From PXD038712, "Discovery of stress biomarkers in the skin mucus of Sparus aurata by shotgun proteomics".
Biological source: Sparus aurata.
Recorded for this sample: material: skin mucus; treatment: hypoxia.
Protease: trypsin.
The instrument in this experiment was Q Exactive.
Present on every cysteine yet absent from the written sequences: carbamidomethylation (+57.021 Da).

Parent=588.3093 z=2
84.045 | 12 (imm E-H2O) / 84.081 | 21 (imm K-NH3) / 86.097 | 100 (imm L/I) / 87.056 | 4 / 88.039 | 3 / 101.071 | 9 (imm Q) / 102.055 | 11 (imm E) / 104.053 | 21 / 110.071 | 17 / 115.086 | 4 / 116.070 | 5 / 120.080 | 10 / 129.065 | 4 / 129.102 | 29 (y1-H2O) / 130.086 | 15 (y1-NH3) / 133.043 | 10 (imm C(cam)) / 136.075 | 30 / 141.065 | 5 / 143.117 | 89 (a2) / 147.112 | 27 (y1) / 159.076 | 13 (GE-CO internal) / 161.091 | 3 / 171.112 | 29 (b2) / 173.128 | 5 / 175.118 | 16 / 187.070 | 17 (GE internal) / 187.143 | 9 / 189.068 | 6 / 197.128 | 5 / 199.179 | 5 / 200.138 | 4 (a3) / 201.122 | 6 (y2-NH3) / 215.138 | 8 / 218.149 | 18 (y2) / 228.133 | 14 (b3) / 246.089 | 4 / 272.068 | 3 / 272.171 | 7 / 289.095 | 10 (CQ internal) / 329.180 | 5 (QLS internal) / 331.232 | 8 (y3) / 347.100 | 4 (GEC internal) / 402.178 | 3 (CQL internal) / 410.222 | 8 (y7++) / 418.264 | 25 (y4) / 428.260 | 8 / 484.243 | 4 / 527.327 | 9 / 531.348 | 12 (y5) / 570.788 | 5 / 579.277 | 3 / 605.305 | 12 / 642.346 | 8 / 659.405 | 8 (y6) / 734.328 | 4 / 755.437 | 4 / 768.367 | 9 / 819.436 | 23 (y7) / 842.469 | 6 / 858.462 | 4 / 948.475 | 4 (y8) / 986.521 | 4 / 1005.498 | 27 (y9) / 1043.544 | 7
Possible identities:
  GLGECQLSLAK | 99%
Modified residues: only the fixed ones
Calculated mass: 1174.6016 Da
Error: +2.1 ppm
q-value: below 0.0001
Protein: SKI3 subunit of superkiller complex (SKIC3, A0A671Y6Z5)
Location: 666-676
Measured neutral mass: 1174.604 Da
Residues the ladder does not order: G1-L2